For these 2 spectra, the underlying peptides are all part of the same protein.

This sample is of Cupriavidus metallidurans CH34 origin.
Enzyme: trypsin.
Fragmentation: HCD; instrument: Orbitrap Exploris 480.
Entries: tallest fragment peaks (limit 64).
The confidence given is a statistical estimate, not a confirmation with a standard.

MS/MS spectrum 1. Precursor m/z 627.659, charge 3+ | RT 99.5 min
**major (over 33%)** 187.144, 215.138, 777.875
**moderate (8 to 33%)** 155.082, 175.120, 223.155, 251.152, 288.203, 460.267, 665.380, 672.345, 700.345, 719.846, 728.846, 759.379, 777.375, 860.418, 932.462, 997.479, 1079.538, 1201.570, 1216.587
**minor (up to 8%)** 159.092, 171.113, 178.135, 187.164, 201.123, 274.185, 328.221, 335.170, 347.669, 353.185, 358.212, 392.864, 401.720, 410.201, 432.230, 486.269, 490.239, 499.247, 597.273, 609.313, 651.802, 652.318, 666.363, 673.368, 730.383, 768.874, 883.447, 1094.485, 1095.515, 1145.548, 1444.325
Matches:
1. TLLPGPTGFHTSPDVWR, 0.99
Peak assignments:
- int(PG), 155.082
- Imm-W, 159.092
- y(1), 175.120
- a(2), 187.144
- b(2), 215.138
- b(3), 328.221
- int(PGPTG), 410.201
- y(3), 460.267
- y(8)-H2O(2+), 490.239
- y(8)(2+), 499.247
- y(11)(2+), 651.802
- y(5), 672.345
- y(12)(2+), 700.345
- y(13)-H2O(2+), 719.846
- y(13)(2+), 728.846
- y(6), 759.379
- y(14)-NH3(2+), 768.874
- y(14)(2+), 777.375
- y(14)(2+) 13C, 777.875
- y(7), 860.418
- y(8), 997.479
- y(10), 1201.570

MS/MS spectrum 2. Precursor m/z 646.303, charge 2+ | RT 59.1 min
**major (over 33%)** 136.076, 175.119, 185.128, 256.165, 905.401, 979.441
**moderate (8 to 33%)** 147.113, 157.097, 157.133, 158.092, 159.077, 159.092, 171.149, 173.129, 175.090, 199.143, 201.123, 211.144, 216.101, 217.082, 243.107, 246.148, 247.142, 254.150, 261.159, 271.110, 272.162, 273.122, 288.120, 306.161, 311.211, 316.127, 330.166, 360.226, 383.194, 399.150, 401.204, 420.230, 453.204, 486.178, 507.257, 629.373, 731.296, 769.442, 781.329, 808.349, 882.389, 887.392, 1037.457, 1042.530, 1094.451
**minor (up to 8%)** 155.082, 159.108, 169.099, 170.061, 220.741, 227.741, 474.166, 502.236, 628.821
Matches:
1. LAAMPGEDSSWK, 0.99
Peak assignments:
- y(1), 147.113
- int(PG), 155.082
- a(2), 157.133
- Imm-W, 159.092
- b(2), 185.128
- b(3), 256.165
- int(PGED), 399.150
- y(8)(2+), 453.204
- y(4), 507.257
- y(7), 808.349
- y(8)-H2O, 887.392
- y(8), 905.401

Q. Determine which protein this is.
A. Glucanase (bcsZ, Q1LL46).

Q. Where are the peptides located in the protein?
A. TLLPGPTGFHTSPDVWR (172-188), LAAMPGEDSSWK (202-213).

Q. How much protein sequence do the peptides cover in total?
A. The coverage comes to 29 of 387 residues, or 7%.